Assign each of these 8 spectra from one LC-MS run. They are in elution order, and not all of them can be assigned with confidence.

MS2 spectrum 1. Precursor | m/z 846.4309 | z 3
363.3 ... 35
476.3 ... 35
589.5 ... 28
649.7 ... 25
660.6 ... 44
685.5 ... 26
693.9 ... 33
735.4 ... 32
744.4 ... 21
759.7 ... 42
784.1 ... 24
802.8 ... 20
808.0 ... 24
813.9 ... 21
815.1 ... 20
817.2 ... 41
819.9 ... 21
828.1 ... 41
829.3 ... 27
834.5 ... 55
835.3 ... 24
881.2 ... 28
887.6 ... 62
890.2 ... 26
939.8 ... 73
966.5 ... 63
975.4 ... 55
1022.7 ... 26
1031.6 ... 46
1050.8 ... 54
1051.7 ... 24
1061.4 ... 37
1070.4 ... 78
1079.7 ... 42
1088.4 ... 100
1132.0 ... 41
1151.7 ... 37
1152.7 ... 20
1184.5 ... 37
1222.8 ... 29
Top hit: VADIGENKGNTSEATYQVAILSEK
Certainty: firm
Mass error: +2.0 ppm; Cleavages seen: 12 of 23; Residues whose order the peaks leave open: V1-A2, D3-I4, G5-E13, E23-K24
Ion assignments:
363.3 ... 35 <y3>
476.3 ... 35 <y4>
589.5 ... 28 <y5>
649.7 ... 25 <n/a>
660.6 ... 44 <y6>
685.5 ... 26 <n/a>
693.9 ... 33 <b14++>
735.4 ... 32 <n/a>
744.4 ... 21 <b15++>
759.7 ... 42 <y7>
784.1 ... 24 <n/a>
802.8 ... 20 <n/a>
808.0 ... 24 <n/a>
813.9 ... 21 <n/a>
815.1 ... 20 <n/a>
817.2 ... 41 <n/a>
819.9 ... 21 <n/a>
828.1 ... 41 <n/a>
829.3 ... 27 <n/a>
834.5 ... 55 <n/a>
835.3 ... 24 <n/a>
881.2 ... 28 <b17-H2O++>
887.6 ... 62 <y8>
890.2 ... 26 <b17++>
939.8 ... 73 <b18++>
966.5 ... 63 <n/a>
975.4 ... 55 <b19++>
1022.7 ... 26 <b20-H2O++>
1031.6 ... 46 <b20++>
1050.8 ... 54 <y9>
1051.7 ... 24 <y9 13C>
1061.4 ... 37 <n/a>
1070.4 ... 78 <y20++>
1079.7 ... 42 <n/a>
1088.4 ... 100 <b21++>
1132.0 ... 41 <b22++>
1151.7 ... 37 <y10>
1152.7 ... 20 <y10 13C>
1184.5 ... 37 <y22++>
1222.8 ... 29 <y11>

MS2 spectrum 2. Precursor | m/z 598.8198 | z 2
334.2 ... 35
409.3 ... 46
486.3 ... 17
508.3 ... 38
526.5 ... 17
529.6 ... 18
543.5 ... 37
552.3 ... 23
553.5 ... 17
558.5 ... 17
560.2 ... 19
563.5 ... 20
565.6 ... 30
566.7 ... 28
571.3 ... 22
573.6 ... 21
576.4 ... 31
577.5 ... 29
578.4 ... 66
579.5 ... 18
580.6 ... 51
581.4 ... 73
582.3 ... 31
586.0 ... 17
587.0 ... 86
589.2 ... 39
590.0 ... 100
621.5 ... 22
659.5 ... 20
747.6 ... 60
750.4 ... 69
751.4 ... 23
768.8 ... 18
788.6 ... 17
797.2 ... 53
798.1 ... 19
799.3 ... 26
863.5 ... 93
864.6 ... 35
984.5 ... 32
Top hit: M[Oxidation]SVIELVYAR
Certainty: firm
Mass error: -1.7 ppm; Cleavages seen: 5 of 9; Organism: Clostridioides difficile; Residues whose order the peaks leave open: M1-V3, Y8-R10
Ion assignments:
334.2 ... 35 <b3>
409.3 ... 46 <y3>
486.3 ... 17 <n/a>
508.3 ... 38 <y4>
526.5 ... 17 <n/a>
529.6 ... 18 <n/a>
543.5 ... 37 <n/a>
552.3 ... 23 <n/a>
553.5 ... 17 <n/a>
558.5 ... 17 <n/a>
560.2 ... 19 <n/a>
563.5 ... 20 <n/a>
565.6 ... 30 <n/a>
566.7 ... 28 <n/a>
571.3 ... 22 <n/a>
573.6 ... 21 <n/a>
576.4 ... 31 <b5>
577.5 ... 29 <n/a>
578.4 ... 66 <n/a>
579.5 ... 18 <n/a>
580.6 ... 51 <n/a>
581.4 ... 73 <n/a>
582.3 ... 31 <n/a>
586.0 ... 17 <n/a>
587.0 ... 86 <n/a>
589.2 ... 39 <n/a>
590.0 ... 100 <precursor-H2O++>
621.5 ... 22 <y5>
659.5 ... 20 <n/a>
747.6 ... 60 <n/a>
750.4 ... 69 <y6>
751.4 ... 23 <y6 13C>
768.8 ... 18 <n/a>
788.6 ... 17 <b7>
797.2 ... 53 <n/a>
798.1 ... 19 <n/a>
799.3 ... 26 <n/a>
863.5 ... 93 <y7>
864.6 ... 35 <y7 13C>
984.5 ... 32 <n/a>

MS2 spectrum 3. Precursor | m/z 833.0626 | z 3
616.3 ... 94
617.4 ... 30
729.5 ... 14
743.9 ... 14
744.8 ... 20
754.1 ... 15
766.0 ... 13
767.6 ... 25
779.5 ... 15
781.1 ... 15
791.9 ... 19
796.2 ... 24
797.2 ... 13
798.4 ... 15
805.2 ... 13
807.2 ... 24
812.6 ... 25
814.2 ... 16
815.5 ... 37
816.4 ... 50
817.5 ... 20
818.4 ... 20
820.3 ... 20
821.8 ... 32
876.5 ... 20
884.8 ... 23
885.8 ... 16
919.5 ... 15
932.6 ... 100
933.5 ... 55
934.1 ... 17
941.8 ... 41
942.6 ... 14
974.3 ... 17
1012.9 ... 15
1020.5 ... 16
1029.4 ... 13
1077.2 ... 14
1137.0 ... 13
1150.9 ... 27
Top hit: NTELQANENFIETYTIPENEK
Certainty: tentative
Ion assignments:
616.3 ... 94 <y5>
617.4 ... 30 <y5 13C>
729.5 ... 14 <y6>
743.9 ... 14 <n/a>
744.8 ... 20 <n/a>
754.1 ... 15 <n/a>
766.0 ... 13 <n/a>
767.6 ... 25 <n/a>
779.5 ... 15 <n/a>
781.1 ... 15 <n/a>
791.9 ... 19 <n/a>
796.2 ... 24 <n/a>
797.2 ... 13 <n/a>
798.4 ... 15 <n/a>
805.2 ... 13 <n/a>
807.2 ... 24 <n/a>
812.6 ... 25 <n/a>
814.2 ... 16 <n/a>
815.5 ... 37 <n/a>
816.4 ... 50 <n/a>
817.5 ... 20 <n/a>
818.4 ... 20 <n/a>
820.3 ... 20 <n/a>
821.8 ... 32 <n/a>
876.5 ... 20 <n/a>
884.8 ... 23 <b15++>
885.8 ... 16 <n/a>
919.5 ... 15 <n/a>
932.6 ... 100 <b16-H2O++>
933.5 ... 55 <n/a>
934.1 ... 17 <n/a>
941.8 ... 41 <b16++>
942.6 ... 14 <n/a>
974.3 ... 17 <n/a>
1012.9 ... 15 <n/a>
1020.5 ... 16 <y17++>
1029.4 ... 13 <n/a>
1077.2 ... 14 <y18++>
1137.0 ... 13 <n/a>
1150.9 ... 27 <n/a>

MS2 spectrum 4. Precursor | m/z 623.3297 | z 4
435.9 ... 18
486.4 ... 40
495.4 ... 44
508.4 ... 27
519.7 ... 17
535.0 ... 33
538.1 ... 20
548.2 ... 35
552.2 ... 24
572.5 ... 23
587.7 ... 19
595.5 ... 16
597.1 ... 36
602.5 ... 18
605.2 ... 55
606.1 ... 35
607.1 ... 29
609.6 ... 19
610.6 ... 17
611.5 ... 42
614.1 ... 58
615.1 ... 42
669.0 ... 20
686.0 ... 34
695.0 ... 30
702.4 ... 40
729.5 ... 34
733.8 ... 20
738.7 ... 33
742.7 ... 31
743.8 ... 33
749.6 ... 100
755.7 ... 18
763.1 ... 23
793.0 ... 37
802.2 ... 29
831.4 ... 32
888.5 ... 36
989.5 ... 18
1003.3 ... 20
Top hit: ILDAKDLFVSQASLTGESEPIEK
Certainty: firm
Mass error: -0.2 ppm; Cleavages seen: 8 of 22; Residues whose order the peaks leave open: D3-V9, S10-A12, S13-L14, S18-E19, P20-K23
Ion assignments:
435.9 ... 18 <n/a>
486.4 ... 40 <y4>
495.4 ... 44 <n/a>
508.4 ... 27 <b9++>
519.7 ... 17 <n/a>
535.0 ... 33 <n/a>
538.1 ... 20 <n/a>
548.2 ... 35 <n/a>
552.2 ... 24 <n/a>
572.5 ... 23 <n/a>
587.7 ... 19 <n/a>
595.5 ... 16 <y11++>
597.1 ... 36 <n/a>
602.5 ... 18 <n/a>
605.2 ... 55 <n/a>
606.1 ... 35 <n/a>
607.1 ... 29 <n/a>
609.6 ... 19 <n/a>
610.6 ... 17 <n/a>
611.5 ... 42 <n/a>
614.1 ... 58 <n/a>
615.1 ... 42 <n/a>
669.0 ... 20 <n/a>
686.0 ... 34 <n/a>
695.0 ... 30 <y13++ or b13++>
702.4 ... 40 <y6>
729.5 ... 34 <n/a>
733.8 ... 20 <n/a>
738.7 ... 33 <y14++>
742.7 ... 31 <n/a>
743.8 ... 33 <n/a>
749.6 ... 100 <n/a>
755.7 ... 18 <y21+++>
763.1 ... 23 <n/a>
793.0 ... 37 <n/a>
802.2 ... 29 <b15++>
831.4 ... 32 <y7>
888.5 ... 36 <y8>
989.5 ... 18 <y9>
1003.3 ... 20 <b19++>

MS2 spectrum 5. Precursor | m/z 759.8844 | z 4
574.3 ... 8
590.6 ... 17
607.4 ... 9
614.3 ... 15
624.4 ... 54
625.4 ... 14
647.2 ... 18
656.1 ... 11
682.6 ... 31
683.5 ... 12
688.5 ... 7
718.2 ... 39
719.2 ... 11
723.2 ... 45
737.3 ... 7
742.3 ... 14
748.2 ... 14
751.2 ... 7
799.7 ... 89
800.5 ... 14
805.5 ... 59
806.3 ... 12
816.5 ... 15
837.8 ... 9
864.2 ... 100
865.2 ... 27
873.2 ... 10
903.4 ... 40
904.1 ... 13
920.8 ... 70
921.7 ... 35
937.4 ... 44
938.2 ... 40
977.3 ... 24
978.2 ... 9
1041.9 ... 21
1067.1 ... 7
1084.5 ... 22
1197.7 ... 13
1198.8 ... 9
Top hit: LNPEGISDEELLEYAAIAEVNSNHPIAK
Certainty: good
Mass error: -0.1 ppm; Cleavages seen: 10 of 27; Organism: Clostridioides difficile; Residues whose order the peaks leave open: L1-I6, S7-E9, A18-K28
Ion assignments:
574.3 ... 8 <n/a>
590.6 ... 17 <y11++>
607.4 ... 9 <b6-NH3>
614.3 ... 15 <y17+++>
624.4 ... 54 <b6>
625.4 ... 14 <b6 13C>
647.2 ... 18 <n/a>
656.1 ... 11 <b12++>
682.6 ... 31 <y13++>
683.5 ... 12 <n/a>
688.5 ... 7 <n/a>
718.2 ... 39 <y14++>
719.2 ... 11 <n/a>
723.2 ... 45 <n/a>
737.3 ... 7 <n/a>
742.3 ... 14 <n/a>
748.2 ... 14 <n/a>
751.2 ... 7 <n/a>
799.7 ... 89 <y15++>
800.5 ... 14 <n/a>
805.5 ... 59 <y22+++>
806.3 ... 12 <n/a>
816.5 ... 15 <n/a>
837.8 ... 9 <b15++>
864.2 ... 100 <y16++>
865.2 ... 27 <n/a>
873.2 ... 10 <b16++>
903.4 ... 40 <n/a>
904.1 ... 13 <n/a>
920.8 ... 70 <y17++>
921.7 ... 35 <n/a>
937.4 ... 44 <y26+++ or b9-H2O>
938.2 ... 40 <n/a>
977.3 ... 24 <y18++>
978.2 ... 9 <n/a>
1041.9 ... 21 <y19++>
1067.1 ... 7 <n/a>
1084.5 ... 22 <b10>
1197.7 ... 13 <b11>
1198.8 ... 9 <b11 13C>

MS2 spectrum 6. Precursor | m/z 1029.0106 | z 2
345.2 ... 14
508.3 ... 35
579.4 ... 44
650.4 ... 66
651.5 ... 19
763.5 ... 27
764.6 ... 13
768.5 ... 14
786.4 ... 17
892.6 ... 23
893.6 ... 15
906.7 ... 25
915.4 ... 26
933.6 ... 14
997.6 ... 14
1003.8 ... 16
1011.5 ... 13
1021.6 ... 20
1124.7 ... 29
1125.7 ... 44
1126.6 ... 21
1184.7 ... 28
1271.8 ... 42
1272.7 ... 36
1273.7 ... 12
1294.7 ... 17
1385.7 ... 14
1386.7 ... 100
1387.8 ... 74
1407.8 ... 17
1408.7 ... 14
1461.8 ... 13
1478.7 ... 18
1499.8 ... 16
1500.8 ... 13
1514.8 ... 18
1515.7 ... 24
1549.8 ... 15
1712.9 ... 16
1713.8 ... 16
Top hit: IDLDTIDSYEEIAAYGIR
Certainty: firm
Mass error: +3.2 ppm; Cleavages seen: 11 of 17; Residues whose order the peaks leave open: I1-T5, G16-R18
Ion assignments:
345.2 ... 14 <y3>
508.3 ... 35 <y4>
579.4 ... 44 <y5>
650.4 ... 66 <y6>
651.5 ... 19 <y6 13C>
763.5 ... 27 <y7>
764.6 ... 13 <y7 13C>
768.5 ... 14 <b7-H2O>
786.4 ... 17 <b7>
892.6 ... 23 <y8>
893.6 ... 15 <y8 13C>
906.7 ... 25 <n/a>
915.4 ... 26 <n/a>
933.6 ... 14 <n/a>
997.6 ... 14 <n/a>
1003.8 ... 16 <n/a>
1011.5 ... 13 <n/a>
1021.6 ... 20 <y9>
1124.7 ... 29 <n/a>
1125.7 ... 44 <n/a>
1126.6 ... 21 <n/a>
1184.7 ... 28 <y10>
1271.8 ... 42 <y11>
1272.7 ... 36 <y11 13C>
1273.7 ... 12 <n/a>
1294.7 ... 17 <b11>
1385.7 ... 14 <n/a>
1386.7 ... 100 <y12>
1387.8 ... 74 <y12 13C>
1407.8 ... 17 <b12>
1408.7 ... 14 <b12 13C>
1461.8 ... 13 <n/a>
1478.7 ... 18 <b13>
1499.8 ... 16 <y13>
1500.8 ... 13 <y13 13C>
1514.8 ... 18 <n/a>
1515.7 ... 24 <n/a>
1549.8 ... 15 <b14>
1712.9 ... 16 <b15>
1713.8 ... 16 <b15 13C>

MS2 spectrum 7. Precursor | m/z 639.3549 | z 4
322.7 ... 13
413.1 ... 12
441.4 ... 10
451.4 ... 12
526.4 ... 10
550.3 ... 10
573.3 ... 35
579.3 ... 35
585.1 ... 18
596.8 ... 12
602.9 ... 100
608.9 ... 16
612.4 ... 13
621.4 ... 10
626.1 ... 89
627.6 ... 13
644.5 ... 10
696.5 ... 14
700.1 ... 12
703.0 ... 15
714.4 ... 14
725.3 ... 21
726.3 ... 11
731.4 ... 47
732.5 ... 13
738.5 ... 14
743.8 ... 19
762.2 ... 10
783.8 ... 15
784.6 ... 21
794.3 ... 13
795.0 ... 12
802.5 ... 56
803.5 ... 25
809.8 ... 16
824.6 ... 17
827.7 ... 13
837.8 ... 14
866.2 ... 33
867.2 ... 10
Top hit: AVNDIVLVGSTSIVDGLVASPLASEK
Certainty: good
Mass error: +0.1 ppm; Cleavages seen: 10 of 25; Organism: Clostridioides difficile; Residues whose order the peaks leave open: A1-V6, L7-V8, I13-L17, P21-K26
Ion assignments:
322.7 ... 13 <y6++>
413.1 ... 12 <n/a>
441.4 ... 10 <n/a>
451.4 ... 12 <y9++>
526.4 ... 10 <n/a>
550.3 ... 10 <n/a>
573.3 ... 35 <n/a>
579.3 ... 35 <n/a>
585.1 ... 18 <n/a>
596.8 ... 12 <n/a>
602.9 ... 100 <n/a>
608.9 ... 16 <n/a>
612.4 ... 13 <b6>
621.4 ... 10 <n/a>
626.1 ... 89 <n/a>
627.6 ... 13 <n/a>
644.5 ... 10 <y6>
696.5 ... 14 <n/a>
700.1 ... 12 <y14++>
703.0 ... 15 <n/a>
714.4 ... 14 <y7-NH3>
725.3 ... 21 <n/a>
726.3 ... 11 <n/a>
731.4 ... 47 <y7>
732.5 ... 13 <y7 13C>
738.5 ... 14 <n/a>
743.8 ... 19 <y15++>
762.2 ... 10 <n/a>
783.8 ... 15 <n/a>
784.6 ... 21 <n/a>
794.3 ... 13 <y16++>
795.0 ... 12 <n/a>
802.5 ... 56 <y8>
803.5 ... 25 <y8 13C>
809.8 ... 16 <n/a>
824.6 ... 17 <b8>
827.7 ... 13 <b17++>
837.8 ... 14 <y17++>
866.2 ... 33 <y18++>
867.2 ... 10 <n/a>

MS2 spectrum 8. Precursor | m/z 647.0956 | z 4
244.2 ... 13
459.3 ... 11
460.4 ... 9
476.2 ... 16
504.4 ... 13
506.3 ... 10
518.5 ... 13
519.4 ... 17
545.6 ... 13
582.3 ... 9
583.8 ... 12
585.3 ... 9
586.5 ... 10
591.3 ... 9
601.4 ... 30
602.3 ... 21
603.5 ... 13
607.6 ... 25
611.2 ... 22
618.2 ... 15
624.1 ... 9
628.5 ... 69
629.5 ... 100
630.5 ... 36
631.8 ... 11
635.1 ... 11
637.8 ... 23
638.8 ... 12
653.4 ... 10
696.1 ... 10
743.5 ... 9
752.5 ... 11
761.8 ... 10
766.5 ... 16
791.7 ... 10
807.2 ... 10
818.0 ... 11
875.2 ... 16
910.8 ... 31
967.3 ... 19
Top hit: LRPGEPPTVESASSLLNALFFDPK
Certainty: good
Mass error: -0.2 ppm; Cleavages seen: 9 of 23; Organism: Clostridioides difficile; Residues whose order the peaks leave open: L1-S11, S13-L15, F21-D22, P23-K24
Ion assignments:
244.2 ... 13 <y2>
459.3 ... 11 <n/a>
460.4 ... 9 <n/a>
476.2 ... 16 <y8++>
504.4 ... 13 <n/a>
506.3 ... 10 <y4>
518.5 ... 13 <n/a>
519.4 ... 17 <n/a>
545.6 ... 13 <n/a>
582.3 ... 9 <b11++>
583.8 ... 12 <n/a>
585.3 ... 9 <n/a>
586.5 ... 10 <n/a>
591.3 ... 9 <n/a>
601.4 ... 30 <n/a>
602.3 ... 21 <n/a>
603.5 ... 13 <n/a>
607.6 ... 25 <n/a>
611.2 ... 22 <n/a>
618.2 ... 15 <b12++>
624.1 ... 9 <n/a>
628.5 ... 69 <n/a>
629.5 ... 100 <n/a>
630.5 ... 36 <n/a>
631.8 ... 11 <n/a>
635.1 ... 11 <n/a>
637.8 ... 23 <n/a>
638.8 ... 12 <n/a>
653.4 ... 10 <y5>
696.1 ... 10 <n/a>
743.5 ... 9 <n/a>
752.5 ... 11 <b15-H2O++>
761.8 ... 10 <b15++>
766.5 ... 16 <y6>
791.7 ... 10 <n/a>
807.2 ... 10 <n/a>
818.0 ... 11 <b16++>
875.2 ... 16 <b17++>
910.8 ... 31 <b18++>
967.3 ... 19 <b19++>

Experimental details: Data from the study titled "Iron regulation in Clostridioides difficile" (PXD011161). Sample source (organism): Clostridioides difficile 050-P50-2011. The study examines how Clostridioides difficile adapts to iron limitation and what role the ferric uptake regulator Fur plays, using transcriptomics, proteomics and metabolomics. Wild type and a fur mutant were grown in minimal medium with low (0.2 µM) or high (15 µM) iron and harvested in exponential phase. The sample: material: cells (cytoplasmic proteome); genotype: wild type; treatment: low iron; dose: 0.2 µM iron; time: exponential growth phase; medium: Clostridium difficile minimal medium (CDMM). Proteolysis was carried out with trypsin. Spectra from LTQ Orbitrap Elite, fragmentation method CID. MS2 resolution: low (0.5 m/z tolerance).